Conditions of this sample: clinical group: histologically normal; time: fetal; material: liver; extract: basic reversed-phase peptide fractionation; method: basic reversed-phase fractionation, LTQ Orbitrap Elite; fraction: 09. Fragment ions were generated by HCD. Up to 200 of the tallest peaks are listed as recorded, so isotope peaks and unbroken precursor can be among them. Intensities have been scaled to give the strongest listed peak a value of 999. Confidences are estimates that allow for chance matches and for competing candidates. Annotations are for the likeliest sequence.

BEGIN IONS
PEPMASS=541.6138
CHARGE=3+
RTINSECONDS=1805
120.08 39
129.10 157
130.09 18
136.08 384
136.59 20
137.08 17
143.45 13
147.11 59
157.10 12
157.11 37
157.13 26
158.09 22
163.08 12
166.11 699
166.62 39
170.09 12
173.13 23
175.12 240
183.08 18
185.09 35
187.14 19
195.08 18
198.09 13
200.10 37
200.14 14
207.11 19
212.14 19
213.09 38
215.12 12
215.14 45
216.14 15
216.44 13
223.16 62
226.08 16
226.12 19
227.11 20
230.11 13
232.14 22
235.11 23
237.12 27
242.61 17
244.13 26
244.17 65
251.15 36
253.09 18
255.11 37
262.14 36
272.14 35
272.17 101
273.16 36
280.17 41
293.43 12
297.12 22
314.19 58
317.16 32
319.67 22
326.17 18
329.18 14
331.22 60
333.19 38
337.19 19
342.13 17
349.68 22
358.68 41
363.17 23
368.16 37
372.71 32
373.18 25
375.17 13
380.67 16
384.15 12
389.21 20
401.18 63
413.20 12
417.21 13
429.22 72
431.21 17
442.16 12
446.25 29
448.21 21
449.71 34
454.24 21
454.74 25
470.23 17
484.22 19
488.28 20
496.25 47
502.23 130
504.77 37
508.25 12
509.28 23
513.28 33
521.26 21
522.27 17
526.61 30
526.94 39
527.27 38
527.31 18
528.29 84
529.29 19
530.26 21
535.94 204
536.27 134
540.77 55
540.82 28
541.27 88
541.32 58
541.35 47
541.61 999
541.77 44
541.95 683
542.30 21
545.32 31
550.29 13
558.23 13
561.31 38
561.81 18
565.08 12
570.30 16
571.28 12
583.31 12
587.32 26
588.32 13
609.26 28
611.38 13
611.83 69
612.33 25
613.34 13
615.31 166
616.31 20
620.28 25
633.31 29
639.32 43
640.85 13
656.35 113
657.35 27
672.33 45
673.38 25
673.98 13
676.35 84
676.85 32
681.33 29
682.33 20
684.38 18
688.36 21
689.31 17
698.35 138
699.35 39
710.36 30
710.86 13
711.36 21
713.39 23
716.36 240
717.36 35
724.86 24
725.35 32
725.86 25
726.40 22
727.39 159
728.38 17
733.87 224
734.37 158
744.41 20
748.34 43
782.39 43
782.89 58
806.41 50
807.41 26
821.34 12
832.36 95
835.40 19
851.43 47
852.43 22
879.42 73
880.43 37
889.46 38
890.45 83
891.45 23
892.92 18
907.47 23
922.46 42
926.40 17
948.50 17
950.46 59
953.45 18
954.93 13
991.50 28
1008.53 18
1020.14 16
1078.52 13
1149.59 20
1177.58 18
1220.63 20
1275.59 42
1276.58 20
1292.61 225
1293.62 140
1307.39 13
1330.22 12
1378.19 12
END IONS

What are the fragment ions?
175.12 → y1 +R
331.22 → y2 +R
166.11 → y2++
446.25 → y3 +D
545.32 → y4 +V
273.16 → y4++
673.38 → y5 +Q
337.19 → y5++
744.41 → y6 +A
372.71 → y6++
907.47 → y7 +Y
454.24 → y7++
1008.53 → y8 +T
504.77 → y8++
561.31 → y9++ +L
611.83 → y10++ +T
676.35 → y11++ +E
733.87 → y12++ +D
272.14 → b2 +RD
401.18 → b3 +E
502.23 → b4 +T
615.31 → b5 +L
716.36 → b6 +T
358.68 → b6++
879.42 → b7 +Y
950.46 → b8 +A
1078.52 → b9 +Q
1177.58 → b10 +V
1292.61 → b11 +D
724.86 → b12++ +R
157.11 → y1-H2O
158.09 → y1-NH3
314.19 → y2-NH3
429.22 → y3-NH3
215.12 → y3-NH3++
527.31 → y4-H2O
528.29 → y4-NH3
656.35 → y5-NH3
726.40 → y6-H2O
727.39 → y6-NH3
889.46 → y7-H2O
890.45 → y7-NH3
991.50 → y8-NH3
496.25 → y8-NH3++
725.35 → y12-NH3++
255.11 → b2-NH3
384.15 → b3-NH3
484.22 → b4-H2O
242.61 → b4-H2O++
698.35 → b6-H2O
349.68 → b6-H2O++
431.21 → b7-H2O++
1275.59 → b11-NH3
373.18 → a3
587.32 → a5
688.36 → a6
851.43 → a7
922.46 → a8
1149.59 → a10
535.94 → parent-NH3+++
541.61 → parent+++
187.14 → int(TL-CO)
200.10 → int(AQ)
207.11 → int(YA-CO)
215.14 → int(TL)
235.11 → int(YA)
363.17 → int(YAQ)
136.08 → imm Y
137.08 → imm Y iso1
166.62 → y2++ iso1
216.14 → int(TL) iso1
529.29 → y4-NH3 iso1
536.27 → parent-NH3+++ iso1
541.95 → parent+++ iso1
561.81 → y9++ iso1
588.32 → a5 iso1
612.33 → y10++ iso1
616.31 → b5 iso1
657.35 → y5-NH3 iso1
676.85 → y11++ iso1
699.35 → b6-H2O iso1
717.36 → b6 iso1
725.86 → y12-NH3++ iso1
734.37 → y12++ iso1
852.43 → a7 iso1
880.43 → b7 iso1
891.45 → y7-NH3 iso1
1293.62 → b11 iso1

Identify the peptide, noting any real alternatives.
RDETLTYAQVDRR - very strong